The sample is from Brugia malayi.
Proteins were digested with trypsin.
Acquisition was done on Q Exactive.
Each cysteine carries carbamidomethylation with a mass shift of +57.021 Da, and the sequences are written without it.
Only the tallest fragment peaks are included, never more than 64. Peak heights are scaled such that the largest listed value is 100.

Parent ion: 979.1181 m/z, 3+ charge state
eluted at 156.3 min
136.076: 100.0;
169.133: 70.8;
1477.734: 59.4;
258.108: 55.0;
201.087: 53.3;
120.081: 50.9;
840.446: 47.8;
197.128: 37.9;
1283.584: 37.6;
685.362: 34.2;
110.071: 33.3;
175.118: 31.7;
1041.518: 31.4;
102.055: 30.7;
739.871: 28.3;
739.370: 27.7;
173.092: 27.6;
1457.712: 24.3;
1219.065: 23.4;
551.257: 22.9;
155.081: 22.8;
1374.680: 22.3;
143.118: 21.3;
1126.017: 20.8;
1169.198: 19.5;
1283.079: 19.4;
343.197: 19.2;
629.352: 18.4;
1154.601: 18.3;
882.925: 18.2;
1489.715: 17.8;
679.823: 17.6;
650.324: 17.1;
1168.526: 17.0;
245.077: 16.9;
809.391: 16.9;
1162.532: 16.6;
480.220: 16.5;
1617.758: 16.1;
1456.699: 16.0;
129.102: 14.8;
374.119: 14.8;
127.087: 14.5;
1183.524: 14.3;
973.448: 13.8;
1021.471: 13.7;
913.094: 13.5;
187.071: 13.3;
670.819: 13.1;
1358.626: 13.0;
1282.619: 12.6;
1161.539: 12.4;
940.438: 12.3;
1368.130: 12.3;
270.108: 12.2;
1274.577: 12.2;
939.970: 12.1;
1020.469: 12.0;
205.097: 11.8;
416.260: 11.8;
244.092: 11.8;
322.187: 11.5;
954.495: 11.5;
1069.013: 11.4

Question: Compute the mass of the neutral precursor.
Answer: Multiplying (m/z − 1.00728) by 3 gives a neutral mass of 2934.332 Da.

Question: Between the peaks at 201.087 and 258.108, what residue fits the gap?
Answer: Measured gap 57.021 versus residue mass 57.021: a match to glycine (G).

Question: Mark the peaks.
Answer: 175.118 = y1; 322.187 = y2; 629.352 = y5; 840.446 = y7; 954.495 = y8; 1041.518 = y9; 1154.601 = y10; 1374.680 = y12; 1489.715 = y13; 1617.758 = y15; 809.391 = y15(2+); 882.925 = y16(2+); 1126.017 = y20(2+); 1161.539 = y21(2+); 1283.079 = y23(2+); 1368.130 = y25(2+); 201.087 = b2; 258.108 = b3; 1274.577 = y23-NH3(2+); 173.092 = a2; 973.448 = p-NH3(3+); 187.071 = int EG; 205.097 = int FG; 244.092 = int EN; 245.077 = int DE; 374.119 = int DEE; 102.055 = immonium E; 110.071 = immonium H; 120.081 = immonium F; 136.076 = immonium Y; 1283.584 = y23(2+) 13C

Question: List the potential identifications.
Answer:
#1 AEGLENADEELFGAN[+0.9840]GYISNPNGHIFR, probability 98%

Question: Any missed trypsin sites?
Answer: There are none.

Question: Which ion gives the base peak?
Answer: The ion observed at m/z 136.076 is immonium Y. It represents the immonium ion of tyrosine.